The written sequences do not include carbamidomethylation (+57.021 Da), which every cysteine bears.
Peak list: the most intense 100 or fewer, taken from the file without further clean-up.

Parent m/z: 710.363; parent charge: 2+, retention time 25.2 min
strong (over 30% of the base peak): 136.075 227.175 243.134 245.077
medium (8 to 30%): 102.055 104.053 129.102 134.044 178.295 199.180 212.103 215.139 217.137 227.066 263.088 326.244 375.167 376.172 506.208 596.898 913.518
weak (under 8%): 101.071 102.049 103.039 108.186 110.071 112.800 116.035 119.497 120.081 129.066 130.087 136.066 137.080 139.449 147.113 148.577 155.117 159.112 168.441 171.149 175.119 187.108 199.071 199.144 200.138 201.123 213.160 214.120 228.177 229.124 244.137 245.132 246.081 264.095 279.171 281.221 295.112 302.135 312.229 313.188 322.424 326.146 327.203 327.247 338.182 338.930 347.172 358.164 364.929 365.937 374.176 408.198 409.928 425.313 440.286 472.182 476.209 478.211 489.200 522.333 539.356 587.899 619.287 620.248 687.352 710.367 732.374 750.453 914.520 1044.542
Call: ILVVNPNYMLED
Confidence: 0.99
Not ruled out: n/a
Calculated mass: 1418.7116 Da
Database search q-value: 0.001
Measured neutral mass: 1418.711 Da
Residues the ladder does not order: P6-N7, M9-L10
Labelled peaks:
134.04 → y1+
263.09 → y2+
227.18 → b2+
326.24 → b3+
425.31 → b4+
539.36 → b5+
750.45 → b7+
913.52 → b8+
116.04 → y1-H2O+
245.08 → y2-H2O+
358.16 → y3-H2O+
489.20 → y4-H2O+
522.33 → b5-NH3+
199.18 → a2+
710.37 → parent++
171.15 → int VV-CO
199.14 → int VV
212.10 → int NP
213.16 → int LV
214.12 → int VN
215.14 → int LE-CO
217.14 → int ML-CO
243.13 → int LE
245.13 → int ML
295.11 → int YM
312.23 → int LVV
313.19 → int VVN
326.15 → int NPN
374.18 → int MLE
375.17 → int PNY
408.20 → int YML
506.21 → int PNYM
619.29 → int PNYML
102.06 → immonium E
104.05 → immonium M
136.08 → immonium Y
137.08 → immonium Y isotope
228.18 → b2+ isotope
244.14 → int LE isotope
246.08 → y2-H2O+ isotope
327.25 → b3+ isotope
376.17 → int PNY isotope
914.52 → b8+ isotope

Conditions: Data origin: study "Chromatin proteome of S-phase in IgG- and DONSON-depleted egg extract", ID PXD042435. The material is from Xenopus laevis. Sample details: material: egg extract replicating chromatin; fraction: band 06. Proteolysis was carried out with trypsin. MS used: Orbitrap Fusion Lumos.